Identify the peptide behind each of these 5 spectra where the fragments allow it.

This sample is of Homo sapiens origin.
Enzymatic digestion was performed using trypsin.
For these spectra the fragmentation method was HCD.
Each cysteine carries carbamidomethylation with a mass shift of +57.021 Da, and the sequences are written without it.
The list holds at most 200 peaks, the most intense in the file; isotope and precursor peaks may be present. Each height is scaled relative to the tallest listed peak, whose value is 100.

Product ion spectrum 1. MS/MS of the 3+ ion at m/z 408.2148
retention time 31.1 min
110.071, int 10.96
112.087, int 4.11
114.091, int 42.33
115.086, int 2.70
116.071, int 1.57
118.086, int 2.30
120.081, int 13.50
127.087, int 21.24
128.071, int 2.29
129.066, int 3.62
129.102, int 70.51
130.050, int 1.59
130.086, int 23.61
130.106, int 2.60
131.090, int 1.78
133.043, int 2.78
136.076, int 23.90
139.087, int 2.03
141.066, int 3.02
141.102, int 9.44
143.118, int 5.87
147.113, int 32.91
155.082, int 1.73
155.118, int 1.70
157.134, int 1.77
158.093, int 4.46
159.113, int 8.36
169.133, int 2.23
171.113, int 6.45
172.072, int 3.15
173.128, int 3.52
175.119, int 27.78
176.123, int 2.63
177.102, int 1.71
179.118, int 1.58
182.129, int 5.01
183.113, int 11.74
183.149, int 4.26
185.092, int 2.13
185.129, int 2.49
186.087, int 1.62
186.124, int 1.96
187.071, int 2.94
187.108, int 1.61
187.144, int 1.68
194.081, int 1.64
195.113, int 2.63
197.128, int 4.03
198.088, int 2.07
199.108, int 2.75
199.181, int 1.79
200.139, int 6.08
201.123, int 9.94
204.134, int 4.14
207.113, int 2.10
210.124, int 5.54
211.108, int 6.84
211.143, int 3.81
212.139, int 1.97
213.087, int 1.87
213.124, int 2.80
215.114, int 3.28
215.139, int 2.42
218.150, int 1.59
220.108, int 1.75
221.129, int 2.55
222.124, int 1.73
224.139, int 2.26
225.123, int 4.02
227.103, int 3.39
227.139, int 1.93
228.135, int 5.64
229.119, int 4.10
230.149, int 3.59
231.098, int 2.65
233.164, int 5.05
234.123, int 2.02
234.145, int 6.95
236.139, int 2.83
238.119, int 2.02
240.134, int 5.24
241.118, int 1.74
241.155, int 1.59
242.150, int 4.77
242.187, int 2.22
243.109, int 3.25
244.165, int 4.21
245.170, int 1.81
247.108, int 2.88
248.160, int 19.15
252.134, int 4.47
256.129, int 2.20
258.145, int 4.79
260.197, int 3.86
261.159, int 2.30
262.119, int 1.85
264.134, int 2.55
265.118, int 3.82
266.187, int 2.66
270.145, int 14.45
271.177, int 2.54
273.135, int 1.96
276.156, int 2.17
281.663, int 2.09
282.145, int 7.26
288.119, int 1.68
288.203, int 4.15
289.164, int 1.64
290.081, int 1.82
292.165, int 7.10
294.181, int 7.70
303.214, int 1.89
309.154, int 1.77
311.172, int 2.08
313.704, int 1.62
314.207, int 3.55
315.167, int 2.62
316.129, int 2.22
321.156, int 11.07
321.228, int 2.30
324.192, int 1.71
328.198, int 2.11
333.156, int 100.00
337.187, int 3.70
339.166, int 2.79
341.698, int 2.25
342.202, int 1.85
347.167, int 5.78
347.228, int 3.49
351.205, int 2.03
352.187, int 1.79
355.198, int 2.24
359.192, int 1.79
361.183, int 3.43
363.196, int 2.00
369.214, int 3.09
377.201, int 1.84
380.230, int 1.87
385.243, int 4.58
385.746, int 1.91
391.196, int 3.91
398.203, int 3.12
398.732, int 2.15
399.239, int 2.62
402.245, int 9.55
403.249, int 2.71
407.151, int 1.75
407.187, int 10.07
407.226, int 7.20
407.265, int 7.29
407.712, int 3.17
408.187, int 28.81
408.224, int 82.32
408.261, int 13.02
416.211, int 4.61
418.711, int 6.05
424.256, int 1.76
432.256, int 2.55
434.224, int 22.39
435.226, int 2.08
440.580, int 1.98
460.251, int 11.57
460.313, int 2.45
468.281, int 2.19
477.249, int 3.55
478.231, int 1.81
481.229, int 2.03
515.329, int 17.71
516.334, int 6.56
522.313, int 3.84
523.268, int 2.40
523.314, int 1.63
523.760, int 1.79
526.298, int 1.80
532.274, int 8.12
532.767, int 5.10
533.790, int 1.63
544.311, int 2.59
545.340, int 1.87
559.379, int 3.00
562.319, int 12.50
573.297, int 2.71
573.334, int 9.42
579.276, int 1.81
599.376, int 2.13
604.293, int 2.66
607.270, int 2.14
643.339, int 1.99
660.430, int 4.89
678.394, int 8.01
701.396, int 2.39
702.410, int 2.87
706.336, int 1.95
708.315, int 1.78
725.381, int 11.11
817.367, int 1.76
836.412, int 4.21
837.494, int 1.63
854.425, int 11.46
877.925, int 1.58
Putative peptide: (+42.01)-VQVEYKGETK (prob. 0.99)
Bonds covered: 8 of 9
Peak annotations:
114.091  a1+
116.071  y2-NH3++
129.102  y1-H2O+
130.086  y1-NH3+
130.106  y1-H2O+ 13C
131.090  y1-NH3+ 13C
136.076  imm(Y)
147.113  y1+
230.149  y2-H2O+
242.150  a2+
248.160  y2+
252.134  b2-H2O+
270.145  b2+
281.663  y5++
288.119  int(GET)
315.167  int(KGE)
351.205  b3-H2O+
352.187  b3-NH3+
359.192  y3-H2O+
363.196  y6++
369.214  b3+
377.201  y3+
416.211  y4-H2O+
418.711  y7-H2O++
434.224  y4+
435.226  y4+ 13C
477.249  y8++
478.231  int(EYKG)
481.229  b4-NH3+
532.274  y9-H2O++
532.767  y9-NH3++
544.311  y5-H2O+
562.319  y5+
725.381  y6+
836.412  y7-H2O+
854.425  y7+

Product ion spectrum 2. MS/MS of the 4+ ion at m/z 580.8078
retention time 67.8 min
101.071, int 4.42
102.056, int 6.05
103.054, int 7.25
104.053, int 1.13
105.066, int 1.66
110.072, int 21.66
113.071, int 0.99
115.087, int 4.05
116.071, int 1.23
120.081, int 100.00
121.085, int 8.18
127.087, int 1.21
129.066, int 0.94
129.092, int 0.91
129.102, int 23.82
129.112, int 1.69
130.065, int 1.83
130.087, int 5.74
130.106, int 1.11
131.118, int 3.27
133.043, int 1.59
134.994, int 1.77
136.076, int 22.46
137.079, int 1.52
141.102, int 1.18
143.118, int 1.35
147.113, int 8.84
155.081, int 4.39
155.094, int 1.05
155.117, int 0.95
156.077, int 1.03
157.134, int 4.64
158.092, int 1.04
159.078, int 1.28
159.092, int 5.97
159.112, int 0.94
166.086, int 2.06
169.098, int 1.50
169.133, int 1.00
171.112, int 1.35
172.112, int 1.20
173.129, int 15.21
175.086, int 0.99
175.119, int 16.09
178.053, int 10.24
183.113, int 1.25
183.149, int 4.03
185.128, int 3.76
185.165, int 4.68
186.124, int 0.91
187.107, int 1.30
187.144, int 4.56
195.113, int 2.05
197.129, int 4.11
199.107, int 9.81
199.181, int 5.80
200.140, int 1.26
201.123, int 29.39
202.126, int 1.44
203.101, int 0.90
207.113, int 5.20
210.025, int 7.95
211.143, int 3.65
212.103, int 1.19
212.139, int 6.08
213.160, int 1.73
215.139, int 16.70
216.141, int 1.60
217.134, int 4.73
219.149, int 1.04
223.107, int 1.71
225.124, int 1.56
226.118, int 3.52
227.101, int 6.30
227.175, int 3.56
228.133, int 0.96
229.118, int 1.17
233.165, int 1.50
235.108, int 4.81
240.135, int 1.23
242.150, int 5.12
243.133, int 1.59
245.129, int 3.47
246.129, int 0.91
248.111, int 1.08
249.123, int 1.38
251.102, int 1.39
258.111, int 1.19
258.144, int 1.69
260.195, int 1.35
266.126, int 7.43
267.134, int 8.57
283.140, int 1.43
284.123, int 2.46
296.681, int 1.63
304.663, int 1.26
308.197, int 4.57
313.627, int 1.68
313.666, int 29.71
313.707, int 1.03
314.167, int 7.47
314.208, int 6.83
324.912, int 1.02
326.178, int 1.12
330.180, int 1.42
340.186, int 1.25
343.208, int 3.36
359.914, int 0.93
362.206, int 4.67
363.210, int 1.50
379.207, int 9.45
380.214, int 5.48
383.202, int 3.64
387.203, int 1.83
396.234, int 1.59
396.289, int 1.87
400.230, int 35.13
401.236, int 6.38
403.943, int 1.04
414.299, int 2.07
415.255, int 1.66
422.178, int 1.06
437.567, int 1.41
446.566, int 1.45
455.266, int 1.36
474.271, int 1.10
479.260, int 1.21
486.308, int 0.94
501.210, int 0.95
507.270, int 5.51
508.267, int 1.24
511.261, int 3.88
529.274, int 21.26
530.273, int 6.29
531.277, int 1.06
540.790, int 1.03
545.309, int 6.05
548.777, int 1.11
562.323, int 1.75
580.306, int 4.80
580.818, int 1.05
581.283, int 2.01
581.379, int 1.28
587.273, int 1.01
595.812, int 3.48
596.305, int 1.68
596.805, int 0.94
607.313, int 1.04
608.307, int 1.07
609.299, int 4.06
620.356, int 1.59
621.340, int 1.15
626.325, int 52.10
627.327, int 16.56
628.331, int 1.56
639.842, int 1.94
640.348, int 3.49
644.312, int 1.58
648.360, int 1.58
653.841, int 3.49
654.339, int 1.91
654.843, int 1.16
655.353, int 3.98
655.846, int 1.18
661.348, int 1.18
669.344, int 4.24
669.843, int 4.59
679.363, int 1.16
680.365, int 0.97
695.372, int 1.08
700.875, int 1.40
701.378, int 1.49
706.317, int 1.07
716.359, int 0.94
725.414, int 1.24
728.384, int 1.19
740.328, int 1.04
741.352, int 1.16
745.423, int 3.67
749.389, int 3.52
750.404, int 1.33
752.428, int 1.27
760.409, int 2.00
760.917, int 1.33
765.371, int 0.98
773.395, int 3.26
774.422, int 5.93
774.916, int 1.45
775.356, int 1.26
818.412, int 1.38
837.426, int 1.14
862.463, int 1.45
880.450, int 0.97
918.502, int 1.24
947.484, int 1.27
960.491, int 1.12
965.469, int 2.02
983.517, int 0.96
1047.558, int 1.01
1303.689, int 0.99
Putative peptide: IQHQLESEKFPPLFPEGPAR (prob. 0.99)
Bonds covered: 14 of 19
Protein's organism: Homo sapiens
Peak annotations:
101.071  imm(Q)
102.056  imm(E)
110.072  imm(H)
120.081  imm(F)
121.085  imm(F) 13C
127.087  int(GP-CO)
129.112  imm(R)
141.102  int(PA-CO)
155.081  int(GP)
158.092  y1-NH3+
169.098  int(PA)
175.119  y1+
183.149  int(PL-CO)
195.113  int(PP)
199.107  int(PE-CO)
211.143  int(PL)
215.139  int(LE-CO)
216.141  int(LE-CO) 13C
225.124  b2-NH3+
226.118  int(GPA)
227.101  int(PE)
240.135  int(EK-H2O)
242.150  b2+
243.133  int(LE)
245.129  b4-H2O++
258.144  int(EK)
266.126  int(QH)
284.123  int(PEG)
304.663  y6-H2O++
308.197  int(PPL)
313.666  y6++
314.167  y6++ 13C
326.178  y3-NH3+
343.208  y3+
379.207  b3+
383.202  y4-NH3+
387.203  y7++
400.230  y4+
401.236  y4+ 13C
446.566  b11+++
455.266  int(FPPL)
507.270  b4+
511.261  y5-H2O+
529.274  y5+
530.273  y5+ 13C
531.277  y5+ 13C2
540.790  y10++
608.307  y6-H2O+
609.299  y6-NH3+
620.356  b5+
626.325  y6+
627.327  y6+ 13C
628.331  y6+ 13C2
669.344  b11++
669.843  b11++ 13C
749.389  b6+
773.395  y7+
774.422  b13++
818.412  b7-H2O+
965.469  b8+
983.517  y9+

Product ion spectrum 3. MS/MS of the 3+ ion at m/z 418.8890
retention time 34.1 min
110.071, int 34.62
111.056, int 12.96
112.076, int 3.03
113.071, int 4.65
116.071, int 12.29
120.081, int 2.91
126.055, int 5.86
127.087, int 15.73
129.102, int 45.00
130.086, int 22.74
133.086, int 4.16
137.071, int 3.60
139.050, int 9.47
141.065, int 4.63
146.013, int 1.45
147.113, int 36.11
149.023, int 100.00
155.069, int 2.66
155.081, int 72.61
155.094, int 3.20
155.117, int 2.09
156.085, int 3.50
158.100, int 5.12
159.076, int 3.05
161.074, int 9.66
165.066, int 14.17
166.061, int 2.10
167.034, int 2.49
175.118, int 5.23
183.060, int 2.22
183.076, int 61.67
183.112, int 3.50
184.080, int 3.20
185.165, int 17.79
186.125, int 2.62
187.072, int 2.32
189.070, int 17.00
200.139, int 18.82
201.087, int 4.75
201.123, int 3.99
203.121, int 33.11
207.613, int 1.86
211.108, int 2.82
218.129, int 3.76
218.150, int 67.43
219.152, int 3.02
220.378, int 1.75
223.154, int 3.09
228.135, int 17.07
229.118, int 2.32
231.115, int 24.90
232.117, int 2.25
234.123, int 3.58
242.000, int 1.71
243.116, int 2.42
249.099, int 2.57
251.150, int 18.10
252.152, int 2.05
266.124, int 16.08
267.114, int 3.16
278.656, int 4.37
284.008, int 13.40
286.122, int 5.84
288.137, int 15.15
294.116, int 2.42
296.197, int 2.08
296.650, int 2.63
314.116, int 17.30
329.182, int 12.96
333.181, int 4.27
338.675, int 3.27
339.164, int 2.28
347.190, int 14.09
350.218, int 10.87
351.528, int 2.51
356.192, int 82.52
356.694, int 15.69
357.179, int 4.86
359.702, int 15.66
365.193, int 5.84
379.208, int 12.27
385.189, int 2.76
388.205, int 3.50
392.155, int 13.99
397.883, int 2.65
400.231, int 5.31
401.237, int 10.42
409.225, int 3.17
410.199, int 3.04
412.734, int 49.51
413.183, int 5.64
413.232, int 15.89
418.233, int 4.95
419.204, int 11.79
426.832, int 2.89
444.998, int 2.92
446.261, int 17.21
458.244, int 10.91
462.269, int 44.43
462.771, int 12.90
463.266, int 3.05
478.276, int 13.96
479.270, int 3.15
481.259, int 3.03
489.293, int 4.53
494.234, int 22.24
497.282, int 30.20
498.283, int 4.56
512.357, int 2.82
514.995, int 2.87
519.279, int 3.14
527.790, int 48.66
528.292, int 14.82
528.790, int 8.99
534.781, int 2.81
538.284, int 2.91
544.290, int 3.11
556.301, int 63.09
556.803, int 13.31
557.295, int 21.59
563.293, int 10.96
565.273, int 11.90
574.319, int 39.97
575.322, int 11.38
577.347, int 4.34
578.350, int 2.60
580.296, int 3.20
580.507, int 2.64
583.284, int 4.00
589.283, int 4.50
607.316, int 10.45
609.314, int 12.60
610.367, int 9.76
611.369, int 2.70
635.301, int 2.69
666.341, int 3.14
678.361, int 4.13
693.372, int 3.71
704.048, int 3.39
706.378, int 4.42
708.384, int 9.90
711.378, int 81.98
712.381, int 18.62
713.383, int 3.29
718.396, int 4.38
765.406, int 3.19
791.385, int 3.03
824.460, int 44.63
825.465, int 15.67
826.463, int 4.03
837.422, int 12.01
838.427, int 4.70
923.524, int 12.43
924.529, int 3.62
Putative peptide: (+42.01)-TGMVIHQVEAK (prob. 0.99)
Bonds covered: 10 of 10
Peak annotations:
110.071  imm(H)
116.071  a1+
129.102  y1-H2O+
130.086  y1-NH3+
147.113  y1+
161.074  int(GM-CO)
183.076  b2-H2O+
184.080  b2-H2O+ 13C
189.070  int(GM)
200.139  y2-H2O+
201.087  b2+
201.123  y2-NH3+
203.121  int(MV-CO)
211.108  int(VE-H2O)
218.150  y2+
219.152  y2+ 13C
223.154  int(IH-CO)
228.135  int(QV)
229.118  int(VE)
231.115  int(MV)
232.117  int(MV) 13C
251.150  int(IH)
252.152  int(IH) 13C
266.124  int(HQ)
278.656  y5-H2O++
288.137  int(GMV)
314.116  b3-H2O+
329.182  y3-H2O+
339.164  int(QVE-H2O)
347.190  y3+
350.218  int(VIH)
356.192  y6++
356.694  y6++ 13C
357.179  int(QVE)
365.193  int(HQV)
379.208  int(IHQ)
412.734  y7++
413.183  b4-H2O+
413.232  y7++ 13C
446.261  y4+
462.269  y8++
462.771  y8++ 13C
478.276  int(VIHQ)
481.259  int(MVIH)
494.234  int(HQVE)
519.279  y9-NH3++
527.790  y9++
528.292  y9++ 13C
528.790  y9++ 13C2
556.301  y10++
556.803  y10++ 13C
557.295  y5-NH3+
574.319  y5+
575.322  y5+ 13C
693.372  y6-H2O+
711.378  y6+
712.381  y6+ 13C
713.383  y6+ 13C2
791.385  b7-H2O+
824.460  y7+
825.465  y7+ 13C
826.463  y7+ 13C2
923.524  y8+
924.529  y8+ 13C

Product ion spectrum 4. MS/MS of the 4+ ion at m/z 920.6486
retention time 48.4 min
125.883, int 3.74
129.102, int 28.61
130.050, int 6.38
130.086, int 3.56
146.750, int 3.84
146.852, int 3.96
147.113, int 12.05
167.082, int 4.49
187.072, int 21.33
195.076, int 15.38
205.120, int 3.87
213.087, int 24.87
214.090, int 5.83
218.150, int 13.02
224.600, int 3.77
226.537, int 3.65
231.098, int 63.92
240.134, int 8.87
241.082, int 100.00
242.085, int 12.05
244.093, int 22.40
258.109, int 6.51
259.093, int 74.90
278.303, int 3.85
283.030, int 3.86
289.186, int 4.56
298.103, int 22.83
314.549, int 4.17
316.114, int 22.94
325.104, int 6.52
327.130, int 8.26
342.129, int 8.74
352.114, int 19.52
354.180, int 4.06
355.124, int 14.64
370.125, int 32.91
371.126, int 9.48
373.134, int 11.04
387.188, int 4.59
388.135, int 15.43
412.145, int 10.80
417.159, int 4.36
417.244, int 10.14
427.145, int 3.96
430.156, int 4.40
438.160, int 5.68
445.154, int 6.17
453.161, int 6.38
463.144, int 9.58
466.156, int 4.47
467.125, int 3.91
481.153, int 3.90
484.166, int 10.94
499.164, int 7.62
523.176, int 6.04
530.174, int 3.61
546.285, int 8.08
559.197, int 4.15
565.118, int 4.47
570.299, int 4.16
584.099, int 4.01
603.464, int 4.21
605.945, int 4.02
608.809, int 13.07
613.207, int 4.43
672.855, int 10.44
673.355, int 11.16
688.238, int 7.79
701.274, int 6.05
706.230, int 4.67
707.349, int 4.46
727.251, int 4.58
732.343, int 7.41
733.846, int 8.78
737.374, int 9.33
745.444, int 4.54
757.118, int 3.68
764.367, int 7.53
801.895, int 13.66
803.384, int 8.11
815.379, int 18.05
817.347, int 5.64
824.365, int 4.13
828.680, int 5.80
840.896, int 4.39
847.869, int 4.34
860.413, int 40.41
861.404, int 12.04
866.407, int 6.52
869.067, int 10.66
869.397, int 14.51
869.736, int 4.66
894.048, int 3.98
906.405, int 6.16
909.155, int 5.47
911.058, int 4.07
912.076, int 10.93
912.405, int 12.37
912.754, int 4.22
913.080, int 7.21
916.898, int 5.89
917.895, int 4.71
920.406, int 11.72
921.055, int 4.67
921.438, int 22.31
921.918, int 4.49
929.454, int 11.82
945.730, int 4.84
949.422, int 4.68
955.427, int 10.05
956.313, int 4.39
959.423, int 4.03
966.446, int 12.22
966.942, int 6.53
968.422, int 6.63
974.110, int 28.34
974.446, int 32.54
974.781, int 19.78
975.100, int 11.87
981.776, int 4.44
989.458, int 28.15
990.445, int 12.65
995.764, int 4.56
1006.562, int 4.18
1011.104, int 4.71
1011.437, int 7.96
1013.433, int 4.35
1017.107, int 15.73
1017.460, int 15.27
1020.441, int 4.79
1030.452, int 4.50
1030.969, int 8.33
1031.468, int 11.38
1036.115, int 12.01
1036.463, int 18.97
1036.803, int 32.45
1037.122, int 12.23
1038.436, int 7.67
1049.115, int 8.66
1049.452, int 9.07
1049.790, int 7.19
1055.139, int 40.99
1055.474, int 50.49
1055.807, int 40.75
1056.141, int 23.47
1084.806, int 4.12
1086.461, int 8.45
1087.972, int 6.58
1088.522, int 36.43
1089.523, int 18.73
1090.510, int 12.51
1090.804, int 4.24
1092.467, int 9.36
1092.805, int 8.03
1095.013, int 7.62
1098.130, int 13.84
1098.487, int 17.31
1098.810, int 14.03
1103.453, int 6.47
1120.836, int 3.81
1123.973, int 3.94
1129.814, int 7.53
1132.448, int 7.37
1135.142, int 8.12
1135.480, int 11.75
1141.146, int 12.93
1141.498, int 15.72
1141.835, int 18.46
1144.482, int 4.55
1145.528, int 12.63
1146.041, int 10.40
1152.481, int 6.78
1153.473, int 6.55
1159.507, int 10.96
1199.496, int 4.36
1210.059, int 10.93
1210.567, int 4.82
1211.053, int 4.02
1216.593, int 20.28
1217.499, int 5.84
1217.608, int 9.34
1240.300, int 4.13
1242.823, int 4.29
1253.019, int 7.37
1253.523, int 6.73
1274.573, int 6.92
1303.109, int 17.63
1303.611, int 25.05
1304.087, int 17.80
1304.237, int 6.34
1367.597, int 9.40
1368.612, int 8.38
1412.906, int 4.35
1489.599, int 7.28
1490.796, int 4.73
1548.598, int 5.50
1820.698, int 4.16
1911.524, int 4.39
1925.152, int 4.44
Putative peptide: EEEEGGEGEEGEETKEAEEEEKKVEGAGEEQAAK (prob. 0.99)
Bonds covered: 29 of 33
Protein's organism: Homo sapiens
Peak annotations:
129.102  y1-H2O+
130.086  y1-NH3+
147.113  y1+
187.072  int(EG)
218.150  y2+
231.098  a2+
241.082  b2-H2O+
242.085  b2-H2O+ 13C
244.093  int(EGG)
258.109  int(EQ)
259.093  b2+
289.186  y3+
298.103  int(EEG-H2O)
316.114  int(EEG)
370.125  b3-H2O+
371.126  b3-H2O+ 13C
373.134  int(EEGG)
387.188  int(EEK)
388.135  b3+
417.159  int(GEET)
417.244  y4+
445.154  int(EEEG)
499.164  b4-H2O+
546.285  y5+
608.809  y12++
613.207  b6-H2O+
672.855  y13++
673.355  y13++ 13C
732.343  y7+
737.374  y14++
801.895  y15++
803.384  y8+
860.413  y9+
866.407  y16++
869.067  y24+++
869.397  y24+++ 13C
869.736  y24+++ 13C2
912.076  y25+++
912.405  y25+++ 13C
966.446  y18++
966.942  y18++ 13C
974.110  y27+++
974.446  y27+++ 13C
974.781  y27+++ 13C2
989.458  y10+
1017.107  y28+++
1030.969  y19++
1031.468  y19++ 13C
1036.115  y29+++
1055.139  y30+++
1055.474  y30+++ 13C
1055.807  y30+++ 13C2
1056.141  y30+++ 13C3
1088.522  y11+
1089.523  y11+ 13C
1095.013  y20++
1098.130  y31+++
1141.146  y32+++
1145.528  y21++
1210.059  y22++
1210.567  y22++ 13C
1216.593  y12+
1274.573  y23++
1303.109  y24++
1303.611  y24++ 13C
1367.597  y25++

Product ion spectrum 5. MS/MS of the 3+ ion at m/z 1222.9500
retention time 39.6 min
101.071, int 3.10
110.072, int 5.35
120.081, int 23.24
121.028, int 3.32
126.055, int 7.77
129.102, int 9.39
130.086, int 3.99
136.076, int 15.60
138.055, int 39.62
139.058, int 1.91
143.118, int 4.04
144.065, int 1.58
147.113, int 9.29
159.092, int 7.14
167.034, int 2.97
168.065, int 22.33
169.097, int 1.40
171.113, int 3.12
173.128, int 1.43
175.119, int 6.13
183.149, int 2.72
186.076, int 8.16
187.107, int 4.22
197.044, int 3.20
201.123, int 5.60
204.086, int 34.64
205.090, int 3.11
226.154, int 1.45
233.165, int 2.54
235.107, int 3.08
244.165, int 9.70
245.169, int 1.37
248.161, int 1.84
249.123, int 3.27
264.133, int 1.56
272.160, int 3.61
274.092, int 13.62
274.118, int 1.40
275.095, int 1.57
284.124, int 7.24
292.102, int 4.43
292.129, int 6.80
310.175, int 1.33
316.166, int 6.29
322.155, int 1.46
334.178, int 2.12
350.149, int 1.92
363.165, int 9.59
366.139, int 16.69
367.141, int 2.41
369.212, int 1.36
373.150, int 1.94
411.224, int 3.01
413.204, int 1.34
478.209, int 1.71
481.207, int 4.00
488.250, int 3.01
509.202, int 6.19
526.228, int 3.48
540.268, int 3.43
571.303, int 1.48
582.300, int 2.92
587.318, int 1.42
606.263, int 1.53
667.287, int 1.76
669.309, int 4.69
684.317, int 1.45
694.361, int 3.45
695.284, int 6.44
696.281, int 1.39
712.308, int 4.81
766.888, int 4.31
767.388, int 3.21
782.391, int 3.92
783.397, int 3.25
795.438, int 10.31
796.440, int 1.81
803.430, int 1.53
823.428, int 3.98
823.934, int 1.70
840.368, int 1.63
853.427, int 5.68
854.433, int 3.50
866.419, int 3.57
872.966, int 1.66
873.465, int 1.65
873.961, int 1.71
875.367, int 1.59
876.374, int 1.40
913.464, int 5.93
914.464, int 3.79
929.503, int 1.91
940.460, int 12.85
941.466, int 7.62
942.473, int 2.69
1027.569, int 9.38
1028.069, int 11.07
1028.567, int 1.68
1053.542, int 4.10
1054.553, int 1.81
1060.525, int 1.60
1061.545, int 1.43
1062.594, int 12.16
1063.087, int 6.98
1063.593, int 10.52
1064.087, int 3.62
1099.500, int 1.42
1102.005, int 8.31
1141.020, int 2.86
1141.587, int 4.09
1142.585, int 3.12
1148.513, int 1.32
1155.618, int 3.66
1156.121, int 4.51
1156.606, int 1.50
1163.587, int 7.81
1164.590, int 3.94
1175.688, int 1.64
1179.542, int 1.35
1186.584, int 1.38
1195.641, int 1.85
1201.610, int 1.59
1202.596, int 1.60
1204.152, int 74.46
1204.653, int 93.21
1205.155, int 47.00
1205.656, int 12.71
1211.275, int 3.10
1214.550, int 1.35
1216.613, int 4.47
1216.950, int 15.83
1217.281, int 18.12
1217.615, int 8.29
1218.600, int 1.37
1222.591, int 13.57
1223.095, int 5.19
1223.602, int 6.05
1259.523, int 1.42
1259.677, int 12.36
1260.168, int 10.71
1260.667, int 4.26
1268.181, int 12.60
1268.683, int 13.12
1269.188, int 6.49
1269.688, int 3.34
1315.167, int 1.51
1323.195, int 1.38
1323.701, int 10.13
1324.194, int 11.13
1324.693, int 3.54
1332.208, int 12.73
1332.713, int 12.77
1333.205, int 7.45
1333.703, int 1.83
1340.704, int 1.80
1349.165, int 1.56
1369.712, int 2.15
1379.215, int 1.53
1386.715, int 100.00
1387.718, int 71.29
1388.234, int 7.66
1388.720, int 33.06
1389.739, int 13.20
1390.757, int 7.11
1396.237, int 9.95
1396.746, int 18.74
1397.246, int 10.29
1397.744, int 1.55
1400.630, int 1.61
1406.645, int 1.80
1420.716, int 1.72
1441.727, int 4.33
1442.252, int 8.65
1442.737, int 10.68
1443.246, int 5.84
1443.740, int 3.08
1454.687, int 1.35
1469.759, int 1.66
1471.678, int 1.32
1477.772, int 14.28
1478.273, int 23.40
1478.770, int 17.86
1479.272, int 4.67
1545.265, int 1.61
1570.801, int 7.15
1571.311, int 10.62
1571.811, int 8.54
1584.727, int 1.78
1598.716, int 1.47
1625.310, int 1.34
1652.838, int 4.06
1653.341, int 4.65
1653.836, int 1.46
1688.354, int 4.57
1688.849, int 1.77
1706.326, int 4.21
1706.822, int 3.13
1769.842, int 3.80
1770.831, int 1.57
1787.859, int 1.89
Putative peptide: QYAYWYQQKPGQAPVLVIYKDSERPSGIPER (prob. 0.60)
Peak annotations:
101.071  a1+
136.076  imm(Y)
159.092  imm(W)
175.119  y1+
264.133  a2+
274.118  b2-H2O+
292.129  b2+
363.165  b3+
478.209  int(WYQ)
509.202  b4-NH3+
526.228  b4+
606.263  int(WYQQ)
684.317  a5+
695.284  b5-NH3+
696.281  b5-NH3+ 13C
712.308  b5+
875.367  b6+
876.374  b6+ 13C
1195.641  y22-H2O++
1216.950  parent-H2O+++
1217.281  parent-H2O+++ 13C
1217.615  parent-H2O+++ 13C2
1259.677  y23-H2O++
1260.168  y23-H2O++ 13C
1260.667  y23-H2O++ 13C2
1323.701  y24-H2O++
1324.194  y24-H2O++ 13C
1324.693  y24-H2O++ 13C2
1396.746  y25++
1397.246  y25++ 13C
1397.744  y25++ 13C2
1469.759  y26-NH3++
1625.310  b28-NH3++
1652.838  y28++
1653.341  y28++ 13C
1653.836  y28++ 13C2
1688.354  y29++
1688.849  y29++ 13C